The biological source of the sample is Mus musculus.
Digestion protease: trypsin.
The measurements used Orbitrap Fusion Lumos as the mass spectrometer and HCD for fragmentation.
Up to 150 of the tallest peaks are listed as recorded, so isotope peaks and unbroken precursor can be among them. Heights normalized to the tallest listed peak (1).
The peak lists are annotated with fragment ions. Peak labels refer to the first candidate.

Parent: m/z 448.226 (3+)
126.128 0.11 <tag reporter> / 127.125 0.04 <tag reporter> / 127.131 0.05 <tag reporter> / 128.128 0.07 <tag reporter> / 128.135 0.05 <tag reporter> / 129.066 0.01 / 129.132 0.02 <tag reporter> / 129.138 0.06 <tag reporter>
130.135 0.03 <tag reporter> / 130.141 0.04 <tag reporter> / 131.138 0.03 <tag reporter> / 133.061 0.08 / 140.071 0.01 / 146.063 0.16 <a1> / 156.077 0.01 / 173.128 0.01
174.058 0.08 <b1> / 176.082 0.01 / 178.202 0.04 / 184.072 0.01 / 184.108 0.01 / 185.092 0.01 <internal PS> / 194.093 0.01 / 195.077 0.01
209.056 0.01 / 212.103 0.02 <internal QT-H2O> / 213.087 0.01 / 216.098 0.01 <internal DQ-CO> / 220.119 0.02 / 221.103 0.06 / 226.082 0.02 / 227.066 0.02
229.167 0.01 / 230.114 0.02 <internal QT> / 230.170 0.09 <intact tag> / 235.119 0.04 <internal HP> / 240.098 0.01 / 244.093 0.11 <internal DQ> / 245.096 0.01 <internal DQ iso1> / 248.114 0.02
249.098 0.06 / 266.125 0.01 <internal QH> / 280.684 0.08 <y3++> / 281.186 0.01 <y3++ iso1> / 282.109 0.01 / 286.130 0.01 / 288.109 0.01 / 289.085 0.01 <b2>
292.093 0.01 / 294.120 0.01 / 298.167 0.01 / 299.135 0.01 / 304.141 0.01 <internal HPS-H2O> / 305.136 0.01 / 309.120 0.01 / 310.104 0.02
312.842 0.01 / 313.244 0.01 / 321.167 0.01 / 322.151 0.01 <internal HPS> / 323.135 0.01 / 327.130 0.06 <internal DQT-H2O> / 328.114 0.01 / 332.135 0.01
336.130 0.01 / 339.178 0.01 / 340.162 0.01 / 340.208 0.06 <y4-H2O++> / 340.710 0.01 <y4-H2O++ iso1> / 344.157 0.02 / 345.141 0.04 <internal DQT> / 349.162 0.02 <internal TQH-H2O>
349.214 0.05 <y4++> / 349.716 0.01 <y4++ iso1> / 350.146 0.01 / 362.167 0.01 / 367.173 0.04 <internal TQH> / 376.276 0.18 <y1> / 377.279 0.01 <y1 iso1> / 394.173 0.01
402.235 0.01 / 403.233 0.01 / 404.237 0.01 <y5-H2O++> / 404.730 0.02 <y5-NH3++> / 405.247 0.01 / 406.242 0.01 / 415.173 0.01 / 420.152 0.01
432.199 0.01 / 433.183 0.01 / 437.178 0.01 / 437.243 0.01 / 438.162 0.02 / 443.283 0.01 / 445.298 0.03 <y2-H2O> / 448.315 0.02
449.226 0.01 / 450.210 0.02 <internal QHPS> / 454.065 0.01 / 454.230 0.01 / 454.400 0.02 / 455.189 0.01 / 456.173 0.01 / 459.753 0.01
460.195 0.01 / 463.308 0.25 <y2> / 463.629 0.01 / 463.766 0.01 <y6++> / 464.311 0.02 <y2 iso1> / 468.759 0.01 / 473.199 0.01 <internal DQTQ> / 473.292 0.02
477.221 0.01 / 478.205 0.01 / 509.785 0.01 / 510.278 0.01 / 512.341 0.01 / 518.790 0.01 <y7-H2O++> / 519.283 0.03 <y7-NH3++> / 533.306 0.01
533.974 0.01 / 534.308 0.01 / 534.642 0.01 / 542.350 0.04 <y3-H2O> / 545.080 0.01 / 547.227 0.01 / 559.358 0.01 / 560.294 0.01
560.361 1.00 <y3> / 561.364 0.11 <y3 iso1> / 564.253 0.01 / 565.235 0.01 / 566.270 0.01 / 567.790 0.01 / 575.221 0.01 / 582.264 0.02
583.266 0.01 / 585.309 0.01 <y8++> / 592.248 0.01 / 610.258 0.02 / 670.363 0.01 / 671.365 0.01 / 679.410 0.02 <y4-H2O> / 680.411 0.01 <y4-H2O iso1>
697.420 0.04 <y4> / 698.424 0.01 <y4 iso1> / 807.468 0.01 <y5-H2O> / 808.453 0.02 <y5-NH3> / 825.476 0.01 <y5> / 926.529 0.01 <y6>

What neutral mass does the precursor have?
The calculation (m/z − 1.00728) × 3 returns 1341.656 Da.

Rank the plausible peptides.
* (ac)-MDQTQHPSK(tmt): confident